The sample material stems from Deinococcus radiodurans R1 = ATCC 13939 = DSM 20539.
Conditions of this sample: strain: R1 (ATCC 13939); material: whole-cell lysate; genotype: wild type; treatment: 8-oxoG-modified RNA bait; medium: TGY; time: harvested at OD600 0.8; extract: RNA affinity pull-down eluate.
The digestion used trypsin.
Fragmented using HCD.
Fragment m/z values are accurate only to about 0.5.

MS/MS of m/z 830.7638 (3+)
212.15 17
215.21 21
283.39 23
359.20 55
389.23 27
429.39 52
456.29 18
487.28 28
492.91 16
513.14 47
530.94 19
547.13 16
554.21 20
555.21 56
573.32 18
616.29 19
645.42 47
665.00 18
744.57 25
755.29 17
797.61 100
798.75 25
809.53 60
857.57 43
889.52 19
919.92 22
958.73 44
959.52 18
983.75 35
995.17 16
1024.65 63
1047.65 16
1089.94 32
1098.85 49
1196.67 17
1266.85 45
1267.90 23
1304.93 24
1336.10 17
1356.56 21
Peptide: IQM(ox)LASHNLLSPAN(deam)GEPNVKPSR - probable, 95%
Mods: oxidation on M3 and deamidation on N14
Theoretical neutral mass: 2489.2697 Da
Share of listed intensity explained: 44%
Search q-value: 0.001
Protein: DNA-directed RNA polymerase subunit beta' (rpoC, Q9RVW0)
Organism: Deinococcus radiodurans
Measured neutral mass: 2489.270 Da
Residues whose order the peaks leave open: I1-M3, S6-N8, L10-S11, P12-A13, G15-E16, P17-V19, P21-R23
Assignments:
212.15 17 unassigned
215.21 21 unassigned
283.39 23 unassigned
359.20 55 y3
389.23 27 b3
429.39 52 unassigned
456.29 18 b8(2+)
487.28 28 y4
492.91 16 unassigned
513.14 47 b9(2+)
530.94 19 unassigned
547.13 16 unassigned
554.21 20 unassigned
555.21 56 unassigned
573.32 18 b5
616.29 19 unassigned
645.42 47 unassigned
665.00 18 unassigned
744.57 25 unassigned
755.29 17 unassigned
797.61 100 y7
798.75 25 y7 isotope
809.53 60 unassigned
857.57 43 unassigned
889.52 19 unassigned
919.92 22 unassigned
958.73 44 unassigned
959.52 18 unassigned
983.75 35 y9
995.17 16 y19(2+)
1024.65 63 b9
1047.65 16 unassigned
1089.94 32 unassigned
1098.85 49 y10
1196.67 17 unassigned
1266.85 45 y12
1267.90 23 y12 isotope
1304.93 24 unassigned
1336.10 17 unassigned
1356.56 21 unassigned